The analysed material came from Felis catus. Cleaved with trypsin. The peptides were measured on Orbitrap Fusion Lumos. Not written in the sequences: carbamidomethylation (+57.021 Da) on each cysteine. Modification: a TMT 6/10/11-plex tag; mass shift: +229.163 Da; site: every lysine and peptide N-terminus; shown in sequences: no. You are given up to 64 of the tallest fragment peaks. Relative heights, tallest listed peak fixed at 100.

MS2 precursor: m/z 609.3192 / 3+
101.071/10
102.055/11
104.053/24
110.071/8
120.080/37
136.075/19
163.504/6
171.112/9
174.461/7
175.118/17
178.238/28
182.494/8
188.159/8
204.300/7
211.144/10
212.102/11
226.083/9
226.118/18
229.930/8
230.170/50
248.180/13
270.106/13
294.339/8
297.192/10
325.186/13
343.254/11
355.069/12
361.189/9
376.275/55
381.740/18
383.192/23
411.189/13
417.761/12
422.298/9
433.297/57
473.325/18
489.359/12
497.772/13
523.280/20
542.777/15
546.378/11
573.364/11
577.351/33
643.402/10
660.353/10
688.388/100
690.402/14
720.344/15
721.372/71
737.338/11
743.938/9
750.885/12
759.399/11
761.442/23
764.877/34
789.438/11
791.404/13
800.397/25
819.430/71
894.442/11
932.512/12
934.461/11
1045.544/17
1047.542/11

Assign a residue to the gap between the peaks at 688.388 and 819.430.
The distance between the peaks is 131.042, which fits the residue mass of methionine (M), 131.040.

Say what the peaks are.
376.275,y1
433.297,y2
577.351,y4
894.442,y7
343.254,b1
573.364,b3
688.388,b4
819.430,b5
932.512,b6
1047.542,b7
104.053,imm. M
230.170,tag ion

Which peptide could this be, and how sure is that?
IMVDMLDSDGSGK
Posterior probability: 0.99
Alternative assignments: none

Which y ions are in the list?
y1, y2, y4 and y7.

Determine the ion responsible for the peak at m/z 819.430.
The signal at m/z 819.430 is annotated b5: the first 5 residues (IMVDM), charge 1+.

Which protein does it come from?
Calpain-2 catalytic subunit (CAPN2, A0ABI7WJN4), residues 579 to 591.